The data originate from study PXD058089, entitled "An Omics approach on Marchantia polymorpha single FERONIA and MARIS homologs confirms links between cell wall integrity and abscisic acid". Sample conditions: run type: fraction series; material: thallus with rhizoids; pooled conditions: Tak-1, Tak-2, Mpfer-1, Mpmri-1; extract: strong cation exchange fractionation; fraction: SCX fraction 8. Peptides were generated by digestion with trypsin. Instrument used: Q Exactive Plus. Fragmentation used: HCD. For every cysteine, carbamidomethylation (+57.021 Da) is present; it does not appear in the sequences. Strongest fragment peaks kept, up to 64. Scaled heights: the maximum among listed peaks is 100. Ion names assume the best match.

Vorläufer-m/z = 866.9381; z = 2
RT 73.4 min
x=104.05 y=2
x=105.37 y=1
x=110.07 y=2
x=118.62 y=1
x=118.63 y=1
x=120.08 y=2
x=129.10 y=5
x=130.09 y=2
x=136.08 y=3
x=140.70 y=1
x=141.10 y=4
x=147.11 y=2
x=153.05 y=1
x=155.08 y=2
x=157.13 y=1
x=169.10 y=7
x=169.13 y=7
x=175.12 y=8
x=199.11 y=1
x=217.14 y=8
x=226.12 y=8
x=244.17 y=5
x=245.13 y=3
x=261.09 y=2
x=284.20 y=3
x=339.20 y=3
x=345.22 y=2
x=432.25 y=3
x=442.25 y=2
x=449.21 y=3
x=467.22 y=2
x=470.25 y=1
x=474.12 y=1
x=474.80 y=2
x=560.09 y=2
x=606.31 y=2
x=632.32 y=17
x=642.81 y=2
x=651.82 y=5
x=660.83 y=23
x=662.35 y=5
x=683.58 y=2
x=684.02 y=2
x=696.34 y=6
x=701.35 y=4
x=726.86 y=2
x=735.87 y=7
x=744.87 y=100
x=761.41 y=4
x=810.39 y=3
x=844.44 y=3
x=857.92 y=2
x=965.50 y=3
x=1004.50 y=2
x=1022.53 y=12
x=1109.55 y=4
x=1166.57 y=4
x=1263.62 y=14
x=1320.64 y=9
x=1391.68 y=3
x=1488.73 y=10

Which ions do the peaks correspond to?
744.87 -> y16^2 | 660.83 -> y14^2 | 632.32 -> y13^2 | 1263.62 -> y13 | 1022.53 -> y10 | 1488.73 -> y16 | 1320.64 -> y14 | 217.14 -> a2 | 226.12 -> internal-PAG | 175.12 -> y1 | 169.10 -> internal-PA | 735.87 -> y16-H2O^2 | 696.34 -> y15^2 | 662.35 -> y6 | 651.82 -> y14-H2O^2 | 1109.55 -> y11 | 141.10 -> internal-PA-CO | 1166.57 -> y12 | 761.41 -> y7 | 245.13 -> b2 | 810.39 -> y17^2 | 432.25 -> y4 | 1391.68 -> y15 | 965.50 -> y9 | 467.22 -> internal-PAGPGS | 857.92 -> prec-H2O^2 | 1004.50 -> y10-H2O | 345.22 -> y3 | 155.08 -> internal-GP | 104.05 -> imm. M | 606.31 -> b7-H2O | 120.08 -> imm. F | 470.25 -> b5

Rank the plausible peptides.
* LMPAGPGSGGFVTESAVR [99%]

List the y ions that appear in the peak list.
y1, y3, y4, y6, y7, y9, y10, y11, y12, y13, y14, y15, y16 and y17.

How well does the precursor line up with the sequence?
The computed m/z is 866.9380; the error is therefore +0.1 ppm.

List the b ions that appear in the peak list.
b2 and b5.